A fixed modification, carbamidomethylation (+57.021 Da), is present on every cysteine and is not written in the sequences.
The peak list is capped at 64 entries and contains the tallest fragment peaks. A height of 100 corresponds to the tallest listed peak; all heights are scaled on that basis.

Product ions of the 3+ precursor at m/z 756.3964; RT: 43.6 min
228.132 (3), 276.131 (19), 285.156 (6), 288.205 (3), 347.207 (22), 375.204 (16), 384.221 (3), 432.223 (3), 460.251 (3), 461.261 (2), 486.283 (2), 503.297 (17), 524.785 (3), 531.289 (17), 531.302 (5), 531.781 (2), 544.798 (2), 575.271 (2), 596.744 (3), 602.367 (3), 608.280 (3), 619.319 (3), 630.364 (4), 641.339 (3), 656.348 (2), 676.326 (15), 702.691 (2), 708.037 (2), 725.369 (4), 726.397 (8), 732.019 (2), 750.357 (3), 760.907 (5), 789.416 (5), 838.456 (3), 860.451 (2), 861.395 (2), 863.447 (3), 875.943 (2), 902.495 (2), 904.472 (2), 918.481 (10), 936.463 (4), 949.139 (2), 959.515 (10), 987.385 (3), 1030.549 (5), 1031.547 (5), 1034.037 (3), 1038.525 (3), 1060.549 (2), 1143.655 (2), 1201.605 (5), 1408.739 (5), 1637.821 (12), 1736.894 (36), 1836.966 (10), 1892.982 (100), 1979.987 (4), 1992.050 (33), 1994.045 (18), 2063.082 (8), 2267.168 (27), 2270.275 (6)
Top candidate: FGAVGVVDNAGHLAGLITDGDLR (0.99)
Precursor error: -1.4 ppm; Cleavages seen: 16 of 22; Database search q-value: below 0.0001; Protein: Arabinose-5-phosphate isomerase (CCNA_02346, A0A0H3CA79); Residues: 230-252; Organism: Caulobacter vibrioides; Measured neutral mass: 2266.167 Da
What each peak is:
228.132 3 ?
276.131 19 b3
285.156 6 int(GAVG)
288.205 3 y2
347.207 22 a4
375.204 16 b4
384.221 3 ?
432.223 3 b5
460.251 3 y4
461.261 2 ?
486.283 2 ?
503.297 17 a6
524.785 3 ?
531.289 17 b6
531.302 5 ?
531.781 2 ?
544.798 2 ?
575.271 2 y5
596.744 3 ?
602.367 3 a7
608.280 3 ?
619.319 3 b13^2+
630.364 4 b7
641.339 3 ?
656.348 2 ?
676.326 15 y6
702.691 2 ?
708.037 2 ?
725.369 4 ?
726.397 8 ?
732.019 2 ?
750.357 3 ?
760.907 5 ?
789.416 5 y7
838.456 3 b18-NH3^2+
860.451 2 ?
861.395 2 ?
863.447 3 ?
875.943 2 ?
902.495 2 y8
904.472 2 b19^2+
918.481 10 y18^2+
936.463 4 ?
949.139 2 ?
959.515 10 y9
987.385 3 ?
1030.549 5 y10
1031.547 5 y10 13C
1034.037 3 ?
1038.525 3 b22-NH3^2+
1060.549 2 y22^2+
1143.655 2 ?
1201.605 5 ?
1408.739 5 y14
1637.821 12 y16
1736.894 36 y17
1836.966 10 ?
1892.982 100 y19
1979.987 4 b21
1992.050 33 y20
1994.045 18 ?
2063.082 8 y21
2267.168 27 parent
2270.275 6 ?

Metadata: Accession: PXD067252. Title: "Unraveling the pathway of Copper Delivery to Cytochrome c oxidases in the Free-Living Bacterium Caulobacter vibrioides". The biological material was derived from Caulobacter vibrioides NA1000. Recorded for this sample: strain: NA1000; material: whole cells. Digestion enzyme: trypsin. Acquired on timsTOF Pro.